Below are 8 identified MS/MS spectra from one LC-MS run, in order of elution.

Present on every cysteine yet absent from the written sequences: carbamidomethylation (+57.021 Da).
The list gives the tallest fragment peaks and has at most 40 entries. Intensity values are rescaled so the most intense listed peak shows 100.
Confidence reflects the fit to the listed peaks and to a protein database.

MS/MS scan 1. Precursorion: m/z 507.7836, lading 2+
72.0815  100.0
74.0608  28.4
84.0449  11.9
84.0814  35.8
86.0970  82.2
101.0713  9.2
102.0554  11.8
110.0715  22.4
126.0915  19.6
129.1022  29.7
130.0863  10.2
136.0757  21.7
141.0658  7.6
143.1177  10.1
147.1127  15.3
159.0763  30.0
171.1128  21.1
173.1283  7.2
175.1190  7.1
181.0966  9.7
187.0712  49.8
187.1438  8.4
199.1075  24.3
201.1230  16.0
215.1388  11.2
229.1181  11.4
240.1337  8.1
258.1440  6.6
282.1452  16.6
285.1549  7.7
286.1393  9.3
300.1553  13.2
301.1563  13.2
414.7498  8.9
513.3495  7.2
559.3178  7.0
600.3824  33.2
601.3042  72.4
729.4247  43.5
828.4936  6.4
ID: DAVESIRPK
Estimated confidence: firm, 99%
Fragment ions:
72.0815  100.0 <immonium V>
74.0608  28.4 <n/a>
84.0449  11.9 <immonium E-18>
84.0814  35.8 <immonium K-17>
86.0970  82.2 <immonium L/I>
101.0713  9.2 <n/a>
102.0554  11.8 <immonium E>
110.0715  22.4 <n/a>
126.0915  19.6 <n/a>
129.1022  29.7 <y1-18>
130.0863  10.2 <y1-17>
136.0757  21.7 <n/a>
141.0658  7.6 <n/a>
143.1177  10.1 <int(AV-28)>
147.1127  15.3 <y1>
159.0763  30.0 <a2>
171.1128  21.1 <int(AV)>
173.1283  7.2 <int(SI-28)>
175.1190  7.1 <n/a>
181.0966  9.7 <n/a>
187.0712  49.8 <b2>
187.1438  8.4 <n/a>
199.1075  24.3 <n/a>
201.1230  16.0 <int(SI)>
215.1388  11.2 <n/a>
229.1181  11.4 <int(VE)>
240.1337  8.1 <n/a>
258.1440  6.6 <a3>
282.1452  16.6 <int(AVE-18)>
285.1549  7.7 <n/a>
286.1393  9.3 <b3>
300.1553  13.2 <int(AVE)>
301.1563  13.2 <n/a>
414.7498  8.9 <y7(2+)>
513.3495  7.2 <y4>
559.3178  7.0 <n/a>
600.3824  33.2 <y5>
601.3042  72.4 <n/a>
729.4247  43.5 <y6>
828.4936  6.4 <y7>

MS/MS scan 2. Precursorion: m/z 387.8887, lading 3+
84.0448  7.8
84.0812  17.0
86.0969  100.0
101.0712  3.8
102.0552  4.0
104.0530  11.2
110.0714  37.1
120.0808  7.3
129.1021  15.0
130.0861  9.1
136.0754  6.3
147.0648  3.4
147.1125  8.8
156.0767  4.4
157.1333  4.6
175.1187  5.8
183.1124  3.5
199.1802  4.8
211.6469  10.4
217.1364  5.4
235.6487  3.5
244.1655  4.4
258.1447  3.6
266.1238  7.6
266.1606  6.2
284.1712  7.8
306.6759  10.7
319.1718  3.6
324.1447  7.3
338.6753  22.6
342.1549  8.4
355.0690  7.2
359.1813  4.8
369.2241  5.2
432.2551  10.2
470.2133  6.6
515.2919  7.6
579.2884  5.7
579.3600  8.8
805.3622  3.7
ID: IGFHQPVVHK
Estimated confidence: good, 90%
Fragment ions:
84.0448  7.8 <immonium Q-17>
84.0812  17.0 <immonium K-17>
86.0969  100.0 <immonium L/I>
101.0712  3.8 <immonium Q>
102.0552  4.0 <n/a>
104.0530  11.2 <n/a>
110.0714  37.1 <immonium H>
120.0808  7.3 <immonium F>
129.1021  15.0 <y1-18>
130.0861  9.1 <y1-17>
136.0754  6.3 <n/a>
147.0648  3.4 <n/a>
147.1125  8.8 <y1>
156.0767  4.4 <n/a>
157.1333  4.6 <n/a>
175.1187  5.8 <n/a>
183.1124  3.5 <n/a>
199.1802  4.8 <n/a>
211.6469  10.4 <n/a>
217.1364  5.4 <n/a>
235.6487  3.5 <n/a>
244.1655  4.4 <n/a>
258.1447  3.6 <n/a>
266.1238  7.6 <int(HQ)>
266.1606  6.2 <y2-18>
284.1712  7.8 <y2>
306.6759  10.7 <n/a>
319.1718  3.6 <n/a>
324.1447  7.3 <n/a>
338.6753  22.6 <n/a>
342.1549  8.4 <int(GFH)>
355.0690  7.2 <n/a>
359.1813  4.8 <n/a>
369.2241  5.2 <n/a>
432.2551  10.2 <n/a>
470.2133  6.6 <int(GFHQ)>
515.2919  7.6 <n/a>
579.2884  5.7 <n/a>
579.3600  8.8 <y5>
805.3622  3.7 <n/a>

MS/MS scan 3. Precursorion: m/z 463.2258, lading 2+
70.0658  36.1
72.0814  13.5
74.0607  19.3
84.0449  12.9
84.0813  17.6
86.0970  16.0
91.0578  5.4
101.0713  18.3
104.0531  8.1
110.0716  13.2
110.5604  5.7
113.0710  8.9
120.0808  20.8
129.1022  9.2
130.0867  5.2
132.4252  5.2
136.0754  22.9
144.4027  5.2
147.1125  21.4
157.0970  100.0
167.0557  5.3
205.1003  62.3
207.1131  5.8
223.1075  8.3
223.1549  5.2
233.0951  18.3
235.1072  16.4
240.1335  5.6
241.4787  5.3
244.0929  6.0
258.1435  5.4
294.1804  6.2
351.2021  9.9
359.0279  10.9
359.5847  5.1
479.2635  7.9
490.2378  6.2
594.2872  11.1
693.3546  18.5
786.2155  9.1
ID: TMVDQGFK
Estimated confidence: firm, 99%
Fragment ions:
70.0658  36.1 <n/a>
72.0814  13.5 <immonium V>
74.0607  19.3 <a1>
84.0449  12.9 <immonium Q-17>
84.0813  17.6 <immonium K-17>
86.0970  16.0 <n/a>
91.0578  5.4 <n/a>
101.0713  18.3 <immonium Q>
104.0531  8.1 <immonium M>
110.0716  13.2 <n/a>
110.5604  5.7 <n/a>
113.0710  8.9 <n/a>
120.0808  20.8 <immonium F>
129.1022  9.2 <y1-18>
130.0867  5.2 <y1-17>
132.4252  5.2 <n/a>
136.0754  22.9 <n/a>
144.4027  5.2 <n/a>
147.1125  21.4 <y1>
157.0970  100.0 <n/a>
167.0557  5.3 <n/a>
205.1003  62.3 <a2>
207.1131  5.8 <n/a>
223.1075  8.3 <n/a>
223.1549  5.2 <n/a>
233.0951  18.3 <b2>
235.1072  16.4 <n/a>
240.1335  5.6 <y4(2+)>
241.4787  5.3 <n/a>
244.0929  6.0 <n/a>
258.1435  5.4 <n/a>
294.1804  6.2 <y2>
351.2021  9.9 <y3>
359.0279  10.9 <n/a>
359.5847  5.1 <n/a>
479.2635  7.9 <y4>
490.2378  6.2 <n/a>
594.2872  11.1 <y5>
693.3546  18.5 <y6>
786.2155  9.1 <n/a>

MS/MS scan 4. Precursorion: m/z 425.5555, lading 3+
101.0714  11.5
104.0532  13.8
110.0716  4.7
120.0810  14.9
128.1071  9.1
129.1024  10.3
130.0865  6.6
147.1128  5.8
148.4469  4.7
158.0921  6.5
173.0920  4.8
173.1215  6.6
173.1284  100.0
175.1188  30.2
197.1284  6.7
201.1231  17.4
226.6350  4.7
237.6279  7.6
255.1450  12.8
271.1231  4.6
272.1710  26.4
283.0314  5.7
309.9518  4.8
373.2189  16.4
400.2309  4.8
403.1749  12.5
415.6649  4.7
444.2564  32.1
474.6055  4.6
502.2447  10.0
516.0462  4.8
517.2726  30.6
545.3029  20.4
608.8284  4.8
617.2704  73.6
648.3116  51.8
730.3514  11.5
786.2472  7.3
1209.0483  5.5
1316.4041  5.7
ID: MRDVDLTATPR
Estimated confidence: firm, 99%
Fragment ions:
101.0714  11.5 <n/a>
104.0532  13.8 <immonium M>
110.0716  4.7 <n/a>
120.0810  14.9 <n/a>
128.1071  9.1 <n/a>
129.1024  10.3 <n/a>
130.0865  6.6 <n/a>
147.1128  5.8 <n/a>
148.4469  4.7 <n/a>
158.0921  6.5 <y1-17>
173.0920  4.8 <int(TA)>
173.1215  6.6 <n/a>
173.1284  100.0 <n/a>
175.1188  30.2 <y1>
197.1284  6.7 <n/a>
201.1231  17.4 <n/a>
226.6350  4.7 <n/a>
237.6279  7.6 <n/a>
255.1450  12.8 <y2-17>
271.1231  4.6 <b2-17>
272.1710  26.4 <y2>
283.0314  5.7 <n/a>
309.9518  4.8 <n/a>
373.2189  16.4 <y3>
400.2309  4.8 <n/a>
403.1749  12.5 <b3>
415.6649  4.7 <n/a>
444.2564  32.1 <y4>
474.6055  4.6 <n/a>
502.2447  10.0 <b4>
516.0462  4.8 <n/a>
517.2726  30.6 <n/a>
545.3029  20.4 <y5>
608.8284  4.8 <n/a>
617.2704  73.6 <b5>
648.3116  51.8 <n/a>
730.3514  11.5 <b6>
786.2472  7.3 <n/a>
1209.0483  5.5 <n/a>
1316.4041  5.7 <n/a>

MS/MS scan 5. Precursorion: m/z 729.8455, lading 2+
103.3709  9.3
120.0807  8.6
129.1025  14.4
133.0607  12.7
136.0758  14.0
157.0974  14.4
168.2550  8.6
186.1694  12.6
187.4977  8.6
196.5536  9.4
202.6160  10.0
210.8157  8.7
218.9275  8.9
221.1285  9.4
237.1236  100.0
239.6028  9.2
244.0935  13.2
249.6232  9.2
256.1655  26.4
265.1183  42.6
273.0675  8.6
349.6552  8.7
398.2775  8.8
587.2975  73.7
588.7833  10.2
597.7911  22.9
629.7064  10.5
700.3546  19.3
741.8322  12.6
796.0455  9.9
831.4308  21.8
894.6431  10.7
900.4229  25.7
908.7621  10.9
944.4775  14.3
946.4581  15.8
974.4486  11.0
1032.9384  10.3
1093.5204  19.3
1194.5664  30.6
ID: TYTFDEVRDNAK
Estimated confidence: good, 90%
Fragment ions:
103.3709  9.3 <n/a>
120.0807  8.6 <immonium F>
129.1025  14.4 <y1-18>
133.0607  12.7 <n/a>
136.0758  14.0 <immonium Y>
157.0974  14.4 <n/a>
168.2550  8.6 <n/a>
186.1694  12.6 <n/a>
187.4977  8.6 <n/a>
196.5536  9.4 <n/a>
202.6160  10.0 <n/a>
210.8157  8.7 <n/a>
218.9275  8.9 <n/a>
221.1285  9.4 <n/a>
237.1236  100.0 <a2>
239.6028  9.2 <n/a>
244.0935  13.2 <n/a>
249.6232  9.2 <n/a>
256.1655  26.4 <n/a>
265.1183  42.6 <b2>
273.0675  8.6 <n/a>
349.6552  8.7 <n/a>
398.2775  8.8 <n/a>
587.2975  73.7 <n/a>
588.7833  10.2 <y10-18(2+)>
597.7911  22.9 <y10(2+)>
629.7064  10.5 <n/a>
700.3546  19.3 <n/a>
741.8322  12.6 <n/a>
796.0455  9.9 <n/a>
831.4308  21.8 <y7>
894.6431  10.7 <n/a>
900.4229  25.7 <n/a>
908.7621  10.9 <n/a>
944.4775  14.3 <n/a>
946.4581  15.8 <y8>
974.4486  11.0 <n/a>
1032.9384  10.3 <n/a>
1093.5204  19.3 <y9>
1194.5664  30.6 <y10>

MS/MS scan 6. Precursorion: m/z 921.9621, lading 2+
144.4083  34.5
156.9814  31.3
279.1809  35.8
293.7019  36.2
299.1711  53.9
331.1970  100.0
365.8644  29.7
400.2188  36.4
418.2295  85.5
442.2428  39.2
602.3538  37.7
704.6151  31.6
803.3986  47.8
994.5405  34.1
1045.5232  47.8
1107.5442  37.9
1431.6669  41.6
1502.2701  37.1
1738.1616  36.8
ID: VAQLEEQLEQENREK
Estimated confidence: good, 90%
Fragment ions:
144.4083  34.5 <n/a>
156.9814  31.3 <n/a>
279.1809  35.8 <n/a>
293.7019  36.2 <n/a>
299.1711  53.9 <b3>
331.1970  100.0 <n/a>
365.8644  29.7 <n/a>
400.2188  36.4 <n/a>
418.2295  85.5 <n/a>
442.2428  39.2 <n/a>
602.3538  37.7 <n/a>
704.6151  31.6 <n/a>
803.3986  47.8 <y6>
994.5405  34.1 <n/a>
1045.5232  47.8 <y8>
1107.5442  37.9 <n/a>
1431.6669  41.6 <y11>
1502.2701  37.1 <n/a>
1738.1616  36.8 <n/a>

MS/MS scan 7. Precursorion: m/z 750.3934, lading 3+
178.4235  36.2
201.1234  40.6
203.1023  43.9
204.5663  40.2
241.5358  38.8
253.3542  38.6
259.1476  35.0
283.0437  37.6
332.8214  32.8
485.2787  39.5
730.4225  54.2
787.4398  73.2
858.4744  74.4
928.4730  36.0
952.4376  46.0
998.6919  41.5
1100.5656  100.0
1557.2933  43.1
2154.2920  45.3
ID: TTSQTYRNPTLQAGGINIASR
Estimated confidence: good, 90%
Fragment ions:
178.4235  36.2 <n/a>
201.1234  40.6 <n/a>
203.1023  43.9 <b2>
204.5663  40.2 <n/a>
241.5358  38.8 <n/a>
253.3542  38.6 <n/a>
259.1476  35.0 <n/a>
283.0437  37.6 <n/a>
332.8214  32.8 <n/a>
485.2787  39.5 <n/a>
730.4225  54.2 <y7>
787.4398  73.2 <y8>
858.4744  74.4 <y9>
928.4730  36.0 <n/a>
952.4376  46.0 <b8>
998.6919  41.5 <n/a>
1100.5656  100.0 <n/a>
1557.2933  43.1 <n/a>
2154.2920  45.3 <n/a>

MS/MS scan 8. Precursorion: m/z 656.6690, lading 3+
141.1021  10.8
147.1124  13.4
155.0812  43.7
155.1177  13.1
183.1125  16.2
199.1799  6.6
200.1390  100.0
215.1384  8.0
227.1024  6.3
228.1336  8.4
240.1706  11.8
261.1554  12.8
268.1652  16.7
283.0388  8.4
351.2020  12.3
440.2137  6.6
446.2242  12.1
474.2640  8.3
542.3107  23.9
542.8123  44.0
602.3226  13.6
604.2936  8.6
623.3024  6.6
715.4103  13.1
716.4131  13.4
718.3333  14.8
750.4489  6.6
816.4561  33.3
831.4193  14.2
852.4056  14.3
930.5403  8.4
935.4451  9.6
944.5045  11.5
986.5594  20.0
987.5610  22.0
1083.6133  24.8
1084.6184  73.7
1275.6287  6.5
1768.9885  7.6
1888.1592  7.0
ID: IPEPADTQTALINAQEEK
Estimated confidence: good, 90%
Fragment ions:
141.1021  10.8 <n/a>
147.1124  13.4 <y1>
155.0812  43.7 <n/a>
155.1177  13.1 <n/a>
183.1125  16.2 <n/a>
199.1799  6.6 <n/a>
200.1390  100.0 <n/a>
215.1384  8.0 <n/a>
227.1024  6.3 <n/a>
228.1336  8.4 <n/a>
240.1706  11.8 <n/a>
261.1554  12.8 <n/a>
268.1652  16.7 <n/a>
283.0388  8.4 <n/a>
351.2020  12.3 <n/a>
440.2137  6.6 <n/a>
446.2242  12.1 <n/a>
474.2640  8.3 <n/a>
542.3107  23.9 <n/a>
542.8123  44.0 <n/a>
602.3226  13.6 <n/a>
604.2936  8.6 <y5>
623.3024  6.6 <b6>
715.4103  13.1 <n/a>
716.4131  13.4 <n/a>
718.3333  14.8 <y6>
750.4489  6.6 <n/a>
816.4561  33.3 <n/a>
831.4193  14.2 <y7>
852.4056  14.3 <b8>
930.5403  8.4 <n/a>
935.4451  9.6 <b9-18>
944.5045  11.5 <y8>
986.5594  20.0 <n/a>
987.5610  22.0 <n/a>
1083.6133  24.8 <n/a>
1084.6184  73.7 <n/a>
1275.6287  6.5 <n/a>
1768.9885  7.6 <n/a>
1888.1592  7.0 <n/a>
Looks chimeric with: NIPGITLQNVNK, charge 2, m/z 655.87; its peaks: b2 at 228.13 | y2 at 261.16 | y4 at 474.26 | y5 at 602.32 | y6 at 715.41 | y7 at 816.46 | y9 at 986.56 | y10 at 1083.61

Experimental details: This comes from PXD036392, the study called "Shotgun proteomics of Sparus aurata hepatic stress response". Species sampled: Sparus aurata. Sample conditions: material: liver; trial: overcrowding; time: 54 days. Digestion of the proteins employed trypsin. The measurements were made on Q Exactive.